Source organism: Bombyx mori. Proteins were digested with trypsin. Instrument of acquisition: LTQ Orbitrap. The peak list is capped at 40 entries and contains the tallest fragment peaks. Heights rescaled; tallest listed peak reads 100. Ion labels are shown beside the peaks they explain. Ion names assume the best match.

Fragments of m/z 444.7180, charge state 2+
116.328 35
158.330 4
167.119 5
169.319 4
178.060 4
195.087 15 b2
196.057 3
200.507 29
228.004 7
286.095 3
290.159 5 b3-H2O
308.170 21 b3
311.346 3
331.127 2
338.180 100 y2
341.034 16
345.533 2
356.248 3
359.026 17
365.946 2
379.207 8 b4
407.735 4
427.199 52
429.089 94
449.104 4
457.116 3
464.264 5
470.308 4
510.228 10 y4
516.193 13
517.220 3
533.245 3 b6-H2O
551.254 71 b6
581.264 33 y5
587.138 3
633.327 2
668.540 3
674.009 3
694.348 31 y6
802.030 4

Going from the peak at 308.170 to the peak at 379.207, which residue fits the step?
The gap equals 71.037 and corresponds to alanine (A), which has a residue mass of 71.037.

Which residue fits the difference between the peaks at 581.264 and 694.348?
Gap of 113.084 observed, consistent with residue mass 113.084 for leucine or isoleucine (L/I).

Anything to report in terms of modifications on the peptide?
No, none to report.

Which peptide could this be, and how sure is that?
GHLAGDYR (0.95)

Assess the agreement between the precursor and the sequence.
We calculate m/z 444.7198, so the error is -4.0 ppm.

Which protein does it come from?
Peptidoglycan recognition protein (Q9XTN0), residues 152 to 159.

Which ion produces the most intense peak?
The signal at m/z 338.180 is annotated y2: the last 2 residues (YR), charge 1+.